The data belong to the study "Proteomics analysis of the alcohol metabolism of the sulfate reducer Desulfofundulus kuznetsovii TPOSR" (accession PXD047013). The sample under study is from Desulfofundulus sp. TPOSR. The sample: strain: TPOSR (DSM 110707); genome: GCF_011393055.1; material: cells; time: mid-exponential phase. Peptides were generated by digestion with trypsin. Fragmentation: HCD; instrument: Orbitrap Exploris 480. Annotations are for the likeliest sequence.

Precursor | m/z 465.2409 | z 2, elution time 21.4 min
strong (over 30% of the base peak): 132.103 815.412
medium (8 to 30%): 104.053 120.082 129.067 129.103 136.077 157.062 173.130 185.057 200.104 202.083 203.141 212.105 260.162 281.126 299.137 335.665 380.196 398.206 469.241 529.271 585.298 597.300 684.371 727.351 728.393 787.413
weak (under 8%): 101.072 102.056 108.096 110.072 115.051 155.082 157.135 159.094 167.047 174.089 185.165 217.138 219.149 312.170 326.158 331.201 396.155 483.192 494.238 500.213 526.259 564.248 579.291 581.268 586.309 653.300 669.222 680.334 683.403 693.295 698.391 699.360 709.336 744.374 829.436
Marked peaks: 132.10 -> y1, 174.09 -> a2, 185.06 -> b2-NH3, 200.10 -> internal AGA, 202.08 -> b2, 203.14 -> y2, 260.16 -> y3, 281.13 -> b3-H2O, 299.14 -> b3, 331.20 -> y4, 396.16 -> b4-NH3, 398.21 -> internal PNSV, 469.24 -> internal PNSVA, 483.19 -> b5-NH3, 500.21 -> b5, 581.27 -> b6-H2O, 653.30 -> b7-NH3, 709.34 -> b8-H2O, 728.39 -> y8
Matches:
1. SNPNSVAGAL (firm)
Chemical formula: C38H64N12O15
Share of listed intensity explained: 40%
Backbone bonds with an ion: 7 of 9
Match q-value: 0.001
Neutral mass: 928.467 Da
Order not shown by the fragments: S1-N2, N4-S5